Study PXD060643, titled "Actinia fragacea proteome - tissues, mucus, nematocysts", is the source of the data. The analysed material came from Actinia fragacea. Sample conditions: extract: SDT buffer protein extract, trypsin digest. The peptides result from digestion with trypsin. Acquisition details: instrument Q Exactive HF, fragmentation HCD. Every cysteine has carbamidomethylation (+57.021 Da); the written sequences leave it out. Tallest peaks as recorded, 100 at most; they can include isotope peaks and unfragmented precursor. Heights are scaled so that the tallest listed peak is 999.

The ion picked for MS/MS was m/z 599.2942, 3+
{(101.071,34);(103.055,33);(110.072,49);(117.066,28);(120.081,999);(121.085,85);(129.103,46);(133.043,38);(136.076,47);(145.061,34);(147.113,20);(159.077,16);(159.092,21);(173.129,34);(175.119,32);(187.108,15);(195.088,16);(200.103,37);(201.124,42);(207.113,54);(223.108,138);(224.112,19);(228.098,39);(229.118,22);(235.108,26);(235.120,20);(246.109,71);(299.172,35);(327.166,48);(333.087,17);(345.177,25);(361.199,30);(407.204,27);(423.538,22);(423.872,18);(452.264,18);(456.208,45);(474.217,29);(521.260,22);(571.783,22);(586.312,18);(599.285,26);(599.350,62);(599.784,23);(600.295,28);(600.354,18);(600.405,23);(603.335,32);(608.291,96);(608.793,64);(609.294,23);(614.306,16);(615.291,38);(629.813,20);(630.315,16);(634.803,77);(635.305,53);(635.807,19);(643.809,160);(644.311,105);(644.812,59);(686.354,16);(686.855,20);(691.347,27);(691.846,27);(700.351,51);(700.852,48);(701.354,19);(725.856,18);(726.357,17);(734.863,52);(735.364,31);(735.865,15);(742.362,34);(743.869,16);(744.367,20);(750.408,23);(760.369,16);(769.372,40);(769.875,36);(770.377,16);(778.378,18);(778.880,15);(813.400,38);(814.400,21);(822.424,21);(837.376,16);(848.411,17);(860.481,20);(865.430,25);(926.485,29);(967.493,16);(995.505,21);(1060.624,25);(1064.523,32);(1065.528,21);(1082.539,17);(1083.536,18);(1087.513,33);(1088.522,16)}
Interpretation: SGTVEPHELHQALSSFG, 99%
Modified residues: none | Monoisotopic mass: 1794.8537 Da | Share of listed intensity explained: 69% | Cleavages seen: 11 of 16 | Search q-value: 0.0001 | Observed mass: 1794.861 Da
Peak annotations:
223.108 → y2
145.061 → b2
246.109 → b3
345.177 → b4
474.217 → b5
837.376 → b8
1087.513 → b10
608.291 → b11^2
643.809 → b12^2
700.351 → b13^2
743.869 → b14^2
691.347 → y7-18
228.098 → b3-18
327.166 → b4-18
456.208 → b5-18
634.803 → b12-18^2
734.863 → b14-18^2
778.378 → b15-18^2
117.066 → a2
159.077 → int GT
173.129 → int TV-28
200.103 → int QA
201.124 → int TV
207.113 → int SF-28
229.118 → int VE
235.108 → int SF
235.120 → int PH
614.306 → int PHELH
742.362 → int PHELHQ
101.071 → Q immonium
110.072 → H immonium
120.081 → F immonium
121.085 → F immonium iso1
224.112 → y2 iso1
608.793 → b11^2 iso1
609.294 → b11^2 iso2
635.305 → b12-18^2 iso1
635.807 → b12-18^2 iso2
644.311 → b12^2 iso1
644.812 → b12^2 iso2
700.852 → b13^2 iso1
701.354 → b13^2 iso2
735.364 → b14-18^2 iso1
735.865 → b14-18^2 iso2
744.367 → b14^2 iso1
778.880 → b15-18^2 iso1
1088.522 → b10 iso1